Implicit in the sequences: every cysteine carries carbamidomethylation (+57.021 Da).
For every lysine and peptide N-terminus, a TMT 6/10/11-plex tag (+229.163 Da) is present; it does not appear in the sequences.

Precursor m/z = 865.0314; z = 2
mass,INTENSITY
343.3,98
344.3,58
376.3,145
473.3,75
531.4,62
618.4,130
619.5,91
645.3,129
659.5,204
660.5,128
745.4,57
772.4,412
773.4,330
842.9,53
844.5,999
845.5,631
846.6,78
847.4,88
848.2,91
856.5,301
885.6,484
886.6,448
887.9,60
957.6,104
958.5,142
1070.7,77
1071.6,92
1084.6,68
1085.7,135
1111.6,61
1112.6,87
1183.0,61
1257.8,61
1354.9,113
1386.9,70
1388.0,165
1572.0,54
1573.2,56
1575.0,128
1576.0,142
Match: ISTQLIPELEK - 99%
Modified residues: only the fixed ones | Elemental formula: C73[13C]8H139N15[15N]2O23 | Theoretical neutral mass: 1728.0439 Da | Matched intensity: 56% | Backbone bonds with an ion: 7 of 10 | Order taken from the database: S2-T3, P7-E8, L9-E10
Annotated peaks: 376.3 [y(1)], 618.4 [y(3)], 844.5 [y(5)], 957.6 [y(6)], 1070.7 [y(7)], 1386.9 [y(10)], 343.3 [b(1)], 531.4 [b(3)], 659.5 [b(4)], 772.4 [b(5)], 885.6 [b(6)], 1111.6 [b(8)], 856.5 [precursor-H2O^2+], 845.5 [y(5) isotope]

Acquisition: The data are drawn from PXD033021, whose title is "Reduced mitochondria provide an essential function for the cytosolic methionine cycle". Sample origin: Paratrimastix pyriformis. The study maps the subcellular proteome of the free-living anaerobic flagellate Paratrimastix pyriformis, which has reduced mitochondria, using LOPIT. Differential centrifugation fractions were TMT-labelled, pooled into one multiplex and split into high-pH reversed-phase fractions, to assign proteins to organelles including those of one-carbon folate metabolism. Sample details: material: cells; tmt channels: differential centrifugation subcellular fractions (LOPIT). The digest was prepared with trypsin. Instrument: Orbitrap Fusion, CID. Fragment tolerance: 0.5 m/z.